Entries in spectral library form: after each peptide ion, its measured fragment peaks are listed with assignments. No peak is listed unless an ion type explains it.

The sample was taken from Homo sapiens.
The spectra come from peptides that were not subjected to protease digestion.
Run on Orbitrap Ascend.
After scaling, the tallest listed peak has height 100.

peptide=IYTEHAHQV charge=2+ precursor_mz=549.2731
<peaks>
110.071 ; intensité 10 Imm-H
136.076 ; intensité 40 Imm-Y
209.103 ; intensité 4 int HA
228.135 ; intensité 12 y2-H2O
229.119 ; intensité 8 y2-NH3
231.098 ; intensité 4 int TE
237.123 ; intensité 4 int YT-CO
246.145 ; intensité 4 y2
249.160 ; intensité 56 a2
265.119 ; intensité 3 int YT
277.156 ; intensité 13 b2
383.204 ; intensité 14 y3
439.191 ; intensité 4 int TEHA
454.240 ; intensité 8 y4
540.271 ; intensité 15 precursor-H2O^2+
591.302 ; intensité 14 y5
644.303 ; intensité 4 b5
715.340 ; intensité 5 b6
720.341 ; intensité 12 y6
803.380 ; intensité 4 y7-H2O
804.369 ; intensité 5 y7-NH3
821.391 ; intensité 100 y7
824.403 ; intensité 4 a7
852.400 ; intensité 15 b7
966.441 ; intensité 13 y8-H2O
980.462 ; intensité 23 b8
984.455 ; intensité 79 y8
</peaks>
Posterior probability: 99%

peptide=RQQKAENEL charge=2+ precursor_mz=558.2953
<peaks>
243.134 ; intensité 2 y2-H2O
371.204 ; intensité 1 b6^2+
413.226 ; intensité 3 b3
419.712 ; intensité 1 b7-NH3^2+
484.235 ; intensité 5 b8-NH3^2+
541.321 ; intensité 2 b4
549.288 ; intensité 3 precursor-H2O^2+
549.782 ; intensité 5 precursor-NH3^2+
612.359 ; intensité 2 b5
741.401 ; intensité 3 b6
838.418 ; intensité 1 b7-NH3
855.448 ; intensité 3 b7
984.478 ; intensité 10 b8
1115.582 ; intensité 100 precursor
</peaks>
Posterior probability: 99%

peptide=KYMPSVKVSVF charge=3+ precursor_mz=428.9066
<peaks>
120.081 ; intensité 100 Imm-F
136.076 ; intensité 8 Imm-Y
166.086 ; intensité 55 y1
292.167 ; intensité 4 b2
405.196 ; intensité 9 b3-H2O
406.180 ; intensité 4 b3-NH3
412.257 ; intensité 5 int PSVK
414.271 ; intensité 6 int SVKV
423.206 ; intensité 13 b3
688.352 ; intensité 5 b6-H2O
706.359 ; intensité 19 b6
834.453 ; intensité 5 b7
1002.549 ; intensité 4 b9-H2O
</peaks>
Posterior probability: 99%